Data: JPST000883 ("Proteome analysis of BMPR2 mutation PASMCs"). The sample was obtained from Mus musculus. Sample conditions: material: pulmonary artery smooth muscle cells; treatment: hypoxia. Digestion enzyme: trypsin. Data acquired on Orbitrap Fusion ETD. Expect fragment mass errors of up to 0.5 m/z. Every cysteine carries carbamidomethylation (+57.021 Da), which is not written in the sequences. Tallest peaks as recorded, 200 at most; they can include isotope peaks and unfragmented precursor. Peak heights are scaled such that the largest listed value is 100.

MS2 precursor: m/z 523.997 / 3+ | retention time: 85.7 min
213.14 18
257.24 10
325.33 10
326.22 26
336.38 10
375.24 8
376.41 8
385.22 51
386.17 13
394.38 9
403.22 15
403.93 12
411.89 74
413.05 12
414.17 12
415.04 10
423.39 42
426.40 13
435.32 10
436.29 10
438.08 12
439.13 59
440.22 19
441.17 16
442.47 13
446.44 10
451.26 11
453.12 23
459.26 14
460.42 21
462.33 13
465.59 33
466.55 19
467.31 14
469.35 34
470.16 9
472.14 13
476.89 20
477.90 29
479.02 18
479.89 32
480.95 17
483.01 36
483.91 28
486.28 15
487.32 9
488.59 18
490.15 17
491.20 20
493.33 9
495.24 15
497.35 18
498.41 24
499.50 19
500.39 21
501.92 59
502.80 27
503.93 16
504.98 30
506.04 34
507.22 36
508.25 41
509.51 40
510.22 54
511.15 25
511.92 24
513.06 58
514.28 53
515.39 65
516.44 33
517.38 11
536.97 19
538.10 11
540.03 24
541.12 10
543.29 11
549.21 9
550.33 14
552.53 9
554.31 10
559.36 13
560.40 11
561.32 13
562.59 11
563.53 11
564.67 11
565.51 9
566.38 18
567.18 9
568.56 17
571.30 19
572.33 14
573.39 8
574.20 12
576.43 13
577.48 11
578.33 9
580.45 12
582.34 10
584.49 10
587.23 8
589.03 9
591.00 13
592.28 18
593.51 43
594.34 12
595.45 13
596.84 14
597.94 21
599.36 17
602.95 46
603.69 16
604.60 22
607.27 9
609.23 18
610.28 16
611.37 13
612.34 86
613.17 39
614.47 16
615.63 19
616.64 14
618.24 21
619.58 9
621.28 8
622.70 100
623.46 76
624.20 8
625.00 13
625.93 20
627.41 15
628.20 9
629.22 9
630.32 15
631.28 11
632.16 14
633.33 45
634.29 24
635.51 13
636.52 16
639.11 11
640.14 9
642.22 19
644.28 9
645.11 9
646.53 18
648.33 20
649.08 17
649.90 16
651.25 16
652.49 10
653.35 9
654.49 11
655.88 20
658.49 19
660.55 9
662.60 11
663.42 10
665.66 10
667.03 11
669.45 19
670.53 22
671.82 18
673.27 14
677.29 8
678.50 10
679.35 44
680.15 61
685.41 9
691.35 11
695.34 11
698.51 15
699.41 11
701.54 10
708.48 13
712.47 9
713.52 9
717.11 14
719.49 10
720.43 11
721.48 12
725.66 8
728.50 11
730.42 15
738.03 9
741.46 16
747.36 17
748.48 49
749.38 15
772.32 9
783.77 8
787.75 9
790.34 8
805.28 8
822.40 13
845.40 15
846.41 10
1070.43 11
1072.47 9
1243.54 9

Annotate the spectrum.
mz,ion
213.14,b2
326.22,b3
385.22,y3
386.17,y3 M+1
411.89,y7 2+
423.39,b8 2+
469.35,y8 2+
479.89,b9 2+
536.97,b10 2+
593.51,b11 2+
612.34,y5
613.17,y5 M+1
622.70,y11 2+
633.33,b6
634.29,b6 M+1
679.35,y12 2+
698.51,b13 2+
748.48,b7
749.38,b7 M+1
822.40,y7
845.40,b8
846.41,b8 M+1

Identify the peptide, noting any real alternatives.
1. LVLPPLDPLNLPLR: confident, 99%

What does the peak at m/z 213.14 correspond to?
Assignment for m/z 213.14: b2, i.e. the first 2 residues (LV), charge 1+.